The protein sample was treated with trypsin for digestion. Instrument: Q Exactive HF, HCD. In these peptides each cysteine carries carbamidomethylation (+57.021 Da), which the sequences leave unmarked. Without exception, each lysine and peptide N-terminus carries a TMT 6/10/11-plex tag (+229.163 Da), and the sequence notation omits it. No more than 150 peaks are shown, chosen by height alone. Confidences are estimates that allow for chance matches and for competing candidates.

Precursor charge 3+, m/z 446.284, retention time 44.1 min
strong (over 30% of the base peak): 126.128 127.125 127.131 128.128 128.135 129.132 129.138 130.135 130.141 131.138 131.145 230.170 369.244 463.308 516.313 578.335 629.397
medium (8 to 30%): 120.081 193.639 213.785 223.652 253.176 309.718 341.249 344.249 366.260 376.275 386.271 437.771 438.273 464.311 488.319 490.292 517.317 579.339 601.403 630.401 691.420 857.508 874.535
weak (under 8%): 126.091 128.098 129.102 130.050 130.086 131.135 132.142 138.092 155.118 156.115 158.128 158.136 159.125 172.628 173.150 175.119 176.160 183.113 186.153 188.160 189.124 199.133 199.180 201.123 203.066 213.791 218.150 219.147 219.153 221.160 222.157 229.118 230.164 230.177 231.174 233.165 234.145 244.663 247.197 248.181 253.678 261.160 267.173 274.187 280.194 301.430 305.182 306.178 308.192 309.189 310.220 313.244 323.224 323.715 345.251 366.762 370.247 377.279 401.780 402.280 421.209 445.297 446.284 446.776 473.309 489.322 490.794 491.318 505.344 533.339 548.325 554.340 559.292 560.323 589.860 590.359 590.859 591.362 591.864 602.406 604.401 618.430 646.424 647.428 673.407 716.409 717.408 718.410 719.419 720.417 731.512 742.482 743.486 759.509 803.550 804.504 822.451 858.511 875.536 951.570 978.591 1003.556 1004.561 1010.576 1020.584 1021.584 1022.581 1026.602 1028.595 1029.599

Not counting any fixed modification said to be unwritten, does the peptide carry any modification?
None.

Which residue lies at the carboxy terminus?
Lysine, written K.

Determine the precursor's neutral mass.
Result 1335.830 Da; calc: (m/z − 1.00728) × 3.

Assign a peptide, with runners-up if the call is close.
RFLLDSK, 99%

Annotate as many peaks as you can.
120.081 [immonium F] | 126.128 [reporter] | 127.125 [reporter] | 127.131 [reporter] | 128.128 [reporter] | 128.135 [reporter] | 129.132 [reporter] | 129.138 [reporter] | 130.135 [reporter] | 130.141 [reporter] | 131.135 [reporter] | 131.138 [reporter] | 131.145 [reporter] | 132.142 [reporter M+1] | 193.639 [b1^2+] | 201.123 [LD-28 internal] | 203.066 [DS internal] | 229.118 [LD internal] | 230.170 [whole tag] | 231.174 [whole tag M+1] | 233.165 [FL-28 internal] | 261.160 [FL internal] | 267.173 [b2^2+] | 323.715 [b3^2+] | 376.275 [y1] | 377.279 [y1 M+1] | 386.271 [b1] | 437.771 [b5^2+] | 438.273 [b5^2+ M+1] | 445.297 [y2-18] | 446.284 [precursor^3+] | 463.308 [y2] | 464.311 [y2 M+1] | 505.344 [a2] | 516.313 [b2-17] | 517.317 [b2-17 M+1] | 533.339 [b2] | 560.323 [y3-18] | 578.335 [y3] | 579.339 [y3 M+1] | 618.430 [a3] | 629.397 [b3-17] | 630.401 [b3-17 M+1] | 646.424 [b3] | 647.428 [b3 M+1] | 673.407 [y4-18] | 691.420 [y4] | 731.512 [a4] | 742.482 [b4-17] | 743.486 [b4-17 M+1] | 759.509 [b4] | 804.504 [y5] | 857.508 [b5-17] | 858.511 [b5-17 M+1] | 874.535 [b5] | 875.536 [b5 M+1] | 951.570 [y6]

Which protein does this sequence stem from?
Glutamyl aminopeptidase (Enpep, P16406), residues 551 to 557.